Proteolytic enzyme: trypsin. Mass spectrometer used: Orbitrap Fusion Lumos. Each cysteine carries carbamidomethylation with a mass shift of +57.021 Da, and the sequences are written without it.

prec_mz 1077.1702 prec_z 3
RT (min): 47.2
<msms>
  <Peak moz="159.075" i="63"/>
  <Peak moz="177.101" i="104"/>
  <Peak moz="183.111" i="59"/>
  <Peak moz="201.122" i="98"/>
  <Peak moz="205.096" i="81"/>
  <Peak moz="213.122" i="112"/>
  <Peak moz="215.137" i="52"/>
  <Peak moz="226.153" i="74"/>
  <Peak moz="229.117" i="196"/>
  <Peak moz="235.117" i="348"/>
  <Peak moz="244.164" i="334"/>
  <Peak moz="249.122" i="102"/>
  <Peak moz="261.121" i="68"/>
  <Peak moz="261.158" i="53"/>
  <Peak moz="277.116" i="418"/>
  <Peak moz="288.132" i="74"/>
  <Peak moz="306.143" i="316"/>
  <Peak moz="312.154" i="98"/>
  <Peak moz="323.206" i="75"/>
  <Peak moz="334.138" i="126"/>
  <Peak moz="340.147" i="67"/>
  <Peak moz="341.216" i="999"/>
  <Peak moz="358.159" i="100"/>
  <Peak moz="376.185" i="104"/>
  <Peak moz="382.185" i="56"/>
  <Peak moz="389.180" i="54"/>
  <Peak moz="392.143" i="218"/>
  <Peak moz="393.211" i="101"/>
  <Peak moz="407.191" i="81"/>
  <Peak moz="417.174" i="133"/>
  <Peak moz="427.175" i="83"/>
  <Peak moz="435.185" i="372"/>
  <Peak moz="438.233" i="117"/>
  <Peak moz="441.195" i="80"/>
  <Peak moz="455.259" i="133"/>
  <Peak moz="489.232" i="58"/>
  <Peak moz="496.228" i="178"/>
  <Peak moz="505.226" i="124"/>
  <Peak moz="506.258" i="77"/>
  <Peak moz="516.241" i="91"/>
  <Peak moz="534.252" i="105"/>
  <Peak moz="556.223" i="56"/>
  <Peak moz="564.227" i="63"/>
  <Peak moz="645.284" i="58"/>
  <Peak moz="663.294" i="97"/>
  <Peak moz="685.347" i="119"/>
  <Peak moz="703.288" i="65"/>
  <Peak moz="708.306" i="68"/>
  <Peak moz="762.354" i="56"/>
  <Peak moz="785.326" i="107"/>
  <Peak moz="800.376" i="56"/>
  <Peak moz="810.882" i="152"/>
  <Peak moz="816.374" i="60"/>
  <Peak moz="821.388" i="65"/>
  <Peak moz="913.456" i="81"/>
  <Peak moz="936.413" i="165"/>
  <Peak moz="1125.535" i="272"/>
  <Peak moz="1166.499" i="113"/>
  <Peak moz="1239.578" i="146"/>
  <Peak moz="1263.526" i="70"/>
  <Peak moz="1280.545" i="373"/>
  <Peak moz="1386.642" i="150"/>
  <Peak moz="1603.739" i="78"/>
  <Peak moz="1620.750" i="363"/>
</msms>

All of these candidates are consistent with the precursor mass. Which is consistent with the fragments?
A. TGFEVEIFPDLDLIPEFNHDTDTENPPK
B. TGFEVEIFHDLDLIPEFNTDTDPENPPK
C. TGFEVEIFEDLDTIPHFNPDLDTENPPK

Option C.

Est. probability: 0.99
Peaks accounted for:
- y3, 341.216
- FE internal, 277.116
- b4, 435.185
- y14, 1620.750
- PH internal, 235.117
- y2, 244.164
- b3, 306.143
- y10, 1125.535
- FED internal, 392.143
- EV internal, 229.117
- PHFN internal, 496.228
- y14^2, 810.882
- y12, 1386.642
- y11, 1239.578
- y4, 455.259
- b4-18, 417.174
- GFE internal, 334.138
- FEVE internal, 505.226
- y6, 685.347
- y4-17, 438.233
- b5, 534.252
- FEV internal, 376.185
- GF-28 internal, 177.101
- FE-28 internal, 249.122
- EVE internal, 358.159
- EV-28 internal, 201.122
- b6, 663.294
- b5-18, 516.241
- y8, 913.456
- a4, 407.191
- GF internal, 205.096
- PDLD internal, 441.195
- y14-17, 1603.739
- a5, 506.258
- y3-18, 323.206
- y2-18, 226.153
- b3-18, 288.132
- PHFNPD internal, 708.306
- EVE-18 internal, 340.147
- b2, 159.075
- b6-18, 645.284
- PHF internal, 382.185
- y13^2, 762.354
- y7, 800.376
- IF internal, 261.158
- TI internal, 215.137